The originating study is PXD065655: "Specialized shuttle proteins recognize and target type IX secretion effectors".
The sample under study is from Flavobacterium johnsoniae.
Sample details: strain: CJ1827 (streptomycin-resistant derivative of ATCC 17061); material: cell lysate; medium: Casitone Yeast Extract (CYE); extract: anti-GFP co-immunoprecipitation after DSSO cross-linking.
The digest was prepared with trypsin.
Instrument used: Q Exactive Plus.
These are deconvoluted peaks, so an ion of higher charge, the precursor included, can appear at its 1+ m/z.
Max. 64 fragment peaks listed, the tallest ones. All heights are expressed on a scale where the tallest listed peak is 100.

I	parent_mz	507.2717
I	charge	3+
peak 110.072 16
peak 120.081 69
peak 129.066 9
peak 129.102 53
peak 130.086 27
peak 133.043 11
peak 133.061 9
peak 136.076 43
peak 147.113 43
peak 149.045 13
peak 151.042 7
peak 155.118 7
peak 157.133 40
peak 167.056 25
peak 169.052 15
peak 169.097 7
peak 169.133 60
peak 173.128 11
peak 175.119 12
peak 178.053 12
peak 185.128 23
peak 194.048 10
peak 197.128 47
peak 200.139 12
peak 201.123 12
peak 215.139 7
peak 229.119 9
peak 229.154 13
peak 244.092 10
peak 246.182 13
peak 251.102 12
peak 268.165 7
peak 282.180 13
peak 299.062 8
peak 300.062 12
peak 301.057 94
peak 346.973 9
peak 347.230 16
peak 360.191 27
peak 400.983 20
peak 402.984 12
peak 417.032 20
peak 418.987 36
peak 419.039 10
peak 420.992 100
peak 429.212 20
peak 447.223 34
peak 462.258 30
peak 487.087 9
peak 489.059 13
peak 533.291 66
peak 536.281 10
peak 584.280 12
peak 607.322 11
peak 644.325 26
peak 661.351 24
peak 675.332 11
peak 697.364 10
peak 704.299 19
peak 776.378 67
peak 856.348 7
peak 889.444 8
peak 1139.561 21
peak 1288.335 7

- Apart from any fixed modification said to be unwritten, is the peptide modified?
  Modifications to report: none.

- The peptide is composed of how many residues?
  14 residues in total.

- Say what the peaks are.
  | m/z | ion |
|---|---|
| 147.11 | y1+ |
| 246.18 | y2+ |
| 347.23 | y3+ |
| 462.26 | y4+ |
| 533.29 | y5+ |
| 661.35 | y6+ |
| 776.38 | y7+ |
| 1139.56 | y10+ |
| 185.13 | b2+ |
| 282.18 | b3+ |
| 129.10 | y1-H2O+ |
| 130.09 | y1-NH3+ |
| 229.15 | y2-NH3+ |
| 644.33 | y6-NH3+ |
| 157.13 | a2+ |
| 268.17 | internal-APV |
| 360.19 | internal-PVY |
| 447.22 | internal-PVYS |
| 675.33 | internal-PVYSLD |
| 136.08 | imm(Y) |

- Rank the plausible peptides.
    LAPVYSLDQADTVK (0.99)

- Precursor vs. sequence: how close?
  The calculated m/z is 507.2716, so the error is +0.2 ppm.

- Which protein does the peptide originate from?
  Beta-barrel assembly machine subunit BamD (SAMN05444388_104107, A0A1M5MAH7), residues 116 to 129; number of other genes with the same peptide: 1.

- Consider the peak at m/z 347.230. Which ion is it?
  The peak at m/z 347.230 is the ion y3+, which here means the last 3 residues (TVK), charge 1+.

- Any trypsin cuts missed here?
  It has none.